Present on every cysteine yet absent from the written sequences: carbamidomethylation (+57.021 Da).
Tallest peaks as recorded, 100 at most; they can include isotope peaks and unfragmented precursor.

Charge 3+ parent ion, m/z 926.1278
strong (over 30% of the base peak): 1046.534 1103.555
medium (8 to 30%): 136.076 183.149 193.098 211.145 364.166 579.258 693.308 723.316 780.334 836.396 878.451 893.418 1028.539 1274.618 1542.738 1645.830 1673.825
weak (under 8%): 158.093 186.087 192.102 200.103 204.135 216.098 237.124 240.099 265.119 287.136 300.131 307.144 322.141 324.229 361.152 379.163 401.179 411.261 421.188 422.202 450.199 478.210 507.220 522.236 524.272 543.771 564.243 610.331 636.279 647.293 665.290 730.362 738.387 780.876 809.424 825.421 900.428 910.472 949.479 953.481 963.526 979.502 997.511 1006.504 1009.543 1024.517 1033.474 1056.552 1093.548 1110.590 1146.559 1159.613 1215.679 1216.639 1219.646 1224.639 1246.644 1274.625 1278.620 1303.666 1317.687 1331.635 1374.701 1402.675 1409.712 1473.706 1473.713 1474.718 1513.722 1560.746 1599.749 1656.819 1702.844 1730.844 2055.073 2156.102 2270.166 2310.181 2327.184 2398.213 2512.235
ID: not identified

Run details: Proteins were subjected to digestion with trypsin. Fragmented using HCD.